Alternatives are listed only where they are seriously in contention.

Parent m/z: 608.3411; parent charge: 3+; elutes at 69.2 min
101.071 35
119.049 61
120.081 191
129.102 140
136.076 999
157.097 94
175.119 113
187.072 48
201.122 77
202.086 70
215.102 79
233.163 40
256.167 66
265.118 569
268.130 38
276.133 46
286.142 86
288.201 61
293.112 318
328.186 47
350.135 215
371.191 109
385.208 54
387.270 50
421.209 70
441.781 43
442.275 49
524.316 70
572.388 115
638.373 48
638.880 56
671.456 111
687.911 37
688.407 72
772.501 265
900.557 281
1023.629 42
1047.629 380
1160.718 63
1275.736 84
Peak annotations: y1 +R (175.119); y2 +L (288.201); y3 +V (387.270); y4 +K(cam) (572.388); y5 +V (671.456); y6 +T (772.501); y7 +Q (900.557); y8 +F (1047.629); y8^2+ (524.316); y9 +I (1160.718); y10 +D (1275.736); y10^2+ (638.373); y11^2+ +V (687.911); b2 +YE (293.112); b3 +G (350.135); y7-18^2+ (441.781); y7-17^2+ (442.275); a2 (265.118); int. GV-28 (129.102); int. GV (157.097); int. EG (187.072); int. TV (201.122); int. VD (215.102); int. GVV (256.167); int. FQ (276.133); int. VDI (328.186); int. GVVD (371.191); int. EGVV (385.208); Imm-Q (101.071); Imm-F (120.081); Imm-Y (136.076); y10^2+ M+1 (638.880)
ID: YEGVVDIFQTVK(cam)VLR
How sure: very likely
Runners-up: n/a
Mods: carbamidomethylation on K12
Molecular formula: C84H135N21O24
Calculated monoisotopic mass: 1821.9989 Da
Mass error: +1.4 ppm
Bond coverage: 13 of 14
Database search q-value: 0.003

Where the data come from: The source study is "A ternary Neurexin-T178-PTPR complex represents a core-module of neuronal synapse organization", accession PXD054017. Organisms in this study: Mus musculus and Rattus norvegicus. Conditions of this sample: genotype: T178B knockdown (shRNA); treatment: affinity purification with anti-PTPRS; method: Q Exactive HF-X, HCD top25. Digest: trypsin.